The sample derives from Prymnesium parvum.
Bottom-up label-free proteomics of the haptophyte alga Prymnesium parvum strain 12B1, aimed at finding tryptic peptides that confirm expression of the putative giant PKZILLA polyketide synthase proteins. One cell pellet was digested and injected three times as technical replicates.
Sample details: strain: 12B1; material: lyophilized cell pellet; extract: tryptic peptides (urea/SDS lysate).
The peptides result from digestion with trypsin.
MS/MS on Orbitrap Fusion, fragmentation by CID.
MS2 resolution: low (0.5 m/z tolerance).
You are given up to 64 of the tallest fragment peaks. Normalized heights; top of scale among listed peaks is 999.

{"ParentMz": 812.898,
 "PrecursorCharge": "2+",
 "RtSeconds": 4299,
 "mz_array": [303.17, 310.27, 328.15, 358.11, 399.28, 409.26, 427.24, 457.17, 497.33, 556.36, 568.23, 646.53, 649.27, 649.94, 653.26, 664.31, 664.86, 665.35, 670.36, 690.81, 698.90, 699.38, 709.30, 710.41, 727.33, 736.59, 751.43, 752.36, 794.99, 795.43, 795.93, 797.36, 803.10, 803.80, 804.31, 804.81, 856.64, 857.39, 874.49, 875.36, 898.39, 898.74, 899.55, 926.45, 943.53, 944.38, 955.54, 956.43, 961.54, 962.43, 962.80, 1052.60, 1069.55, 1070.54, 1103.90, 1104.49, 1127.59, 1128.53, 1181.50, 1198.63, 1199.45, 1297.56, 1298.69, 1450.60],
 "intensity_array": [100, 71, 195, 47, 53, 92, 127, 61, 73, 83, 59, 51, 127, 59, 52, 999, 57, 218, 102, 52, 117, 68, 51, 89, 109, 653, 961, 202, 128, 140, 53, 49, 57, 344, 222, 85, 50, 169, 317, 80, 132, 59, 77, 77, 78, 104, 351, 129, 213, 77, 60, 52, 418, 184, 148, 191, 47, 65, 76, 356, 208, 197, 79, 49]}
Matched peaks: {"303.17": "y3", "664.31": "y6", "751.43": "y7", "898.39": "y8", "955.54": "y9", "1069.55": "y10", "1198.63": "y11", "1297.56": "y12", "649.27": "y12++", "698.90": "y13++", "328.15": "b3", "427.24": "b4", "556.36": "b5", "670.36": "b6", "727.33": "b7", "874.49": "b8", "961.54": "b9", "1450.60": "b14", "1052.60": "y10-NH3", "1181.50": "y11-NH3", "310.27": "b3-H2O", "409.26": "b4-H2O", "653.26": "b6-NH3", "709.30": "b7-H2O", "710.41": "b7-NH3", "857.39": "b8-NH3", "943.53": "b9-H2O", "944.38": "b9-NH3", "399.28": "a4", "803.80": "parent-H2O++", "752.36": "y7 isotope", "875.36": "b8 isotope", "956.43": "y9 isotope", "962.43": "b9 isotope", "1070.54": "y10 isotope", "1199.45": "y11 isotope", "1298.69": "y12 isotope"}
Best match: EVVVENGFSPTYGAR
P(correct): 99%
Alternative assignments: -
PTMs: none | Monoisotopic mass: 1623.7893 Da | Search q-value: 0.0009 | From protein: Clp R domain-containing protein (AB1Y20_013221, A0AB34IN11) | Taxon: Prymnesium parvum | Precursor neutral mass: 1623.781 Da | Residues the ladder does not order: E1-V2, P10-Y12, G13-A14